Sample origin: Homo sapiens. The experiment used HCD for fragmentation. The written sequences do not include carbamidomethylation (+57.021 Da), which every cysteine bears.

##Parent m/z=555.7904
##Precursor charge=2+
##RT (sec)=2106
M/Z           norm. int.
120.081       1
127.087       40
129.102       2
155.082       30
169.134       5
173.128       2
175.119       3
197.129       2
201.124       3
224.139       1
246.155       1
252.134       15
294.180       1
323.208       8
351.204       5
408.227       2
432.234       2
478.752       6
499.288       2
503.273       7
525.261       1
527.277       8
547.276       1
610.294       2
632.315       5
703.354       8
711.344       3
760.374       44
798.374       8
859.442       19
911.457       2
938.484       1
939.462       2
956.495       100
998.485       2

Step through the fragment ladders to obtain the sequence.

From precursor m/z 555.7904 and charge 2+, the neutral mass comes to 1109.566 Da.

y ladder as read from the C-terminus, with water plus a proton (19.018) as the base:
y1 175.119: +156.101 = R
y2 246.155: +71.036 = A
y3 432.234: +186.079 = W
y4 503.273: +71.039 = A
y5 632.315: +129.042 = E
y6 703.354: +71.039 = A
y7 760.374: +57.020 = G
y8 859.442: +99.068 = V
y9 956.495: +97.053 = P
Subtract the last y ion from the whole peptide (MH+): 154.08 = tentatively G + P, order unknown

b series, read from the N-terminus, beginning at a proton (1.007):
b2 155.082: +154.075 = tentatively G + P, order unknown
b3 252.134: +97.052 = P
b4 351.204: +99.070 = V
b5 408.227: +57.023 = G

Reading, N- to C-terminus: <154.075>PVGAEAWAR (unresolved stretches are given as masses).

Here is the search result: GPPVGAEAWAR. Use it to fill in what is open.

GP weighs 154.074, for the gap of 154.075.
Calculated mass 1109.562 Da; observed 1109.566 Da.

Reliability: 0.99
Peak annotations:
ion	m/z
a2	127.09
b2	155.08
internal-PV-CO	169.13
y1	175.12
internal-PV	197.13
a3	224.14
y2	246.16
b3	252.13
internal-PPV	294.18
a4	323.21
b4	351.20
b5	408.23
y3	432.23
y9²⁺	478.75
y4	503.27
y10²⁺	527.28
precursor-NH3²⁺	547.28
y5	632.32
y6	703.35
y7	760.37
y8	859.44
y9-H2O	938.48
y9-NH3	939.46
y9	956.50